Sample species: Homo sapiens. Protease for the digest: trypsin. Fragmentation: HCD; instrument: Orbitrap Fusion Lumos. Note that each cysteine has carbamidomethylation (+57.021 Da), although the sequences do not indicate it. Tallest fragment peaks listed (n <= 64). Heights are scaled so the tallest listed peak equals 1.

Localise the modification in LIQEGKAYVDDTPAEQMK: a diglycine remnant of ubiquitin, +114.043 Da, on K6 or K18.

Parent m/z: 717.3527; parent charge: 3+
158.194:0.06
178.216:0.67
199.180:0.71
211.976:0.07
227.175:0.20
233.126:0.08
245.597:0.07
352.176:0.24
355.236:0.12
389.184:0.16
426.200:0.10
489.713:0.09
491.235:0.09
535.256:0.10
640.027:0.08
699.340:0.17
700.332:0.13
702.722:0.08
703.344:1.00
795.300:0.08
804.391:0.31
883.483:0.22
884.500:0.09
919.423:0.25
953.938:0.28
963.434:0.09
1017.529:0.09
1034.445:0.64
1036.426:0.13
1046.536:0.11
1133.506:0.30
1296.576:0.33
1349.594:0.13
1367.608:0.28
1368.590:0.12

The site is K6: LIQEGK(gg)AYVDDTPAEQMK. The modification must be on K6, not on K18, to fit y6 at 703.344, y9 at 1034.445 and y11 at 1296.576.

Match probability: 99%
Fragment assignments: 535.256 is y4, 703.344 is y6, 352.176 is y6(2+), 804.391 is y7, 919.423 is y8, 1034.445 is y9, 1133.506 is y10, 1296.576 is y11, 1367.608 is y12, 227.175 is b2, 355.236 is b3, 1017.529 is b8, 389.184 is y3-NH3, 1349.594 is y12-H2O, 953.938 is y16-NH3(2+), 199.180 is a2, 426.200 is internal PAEQ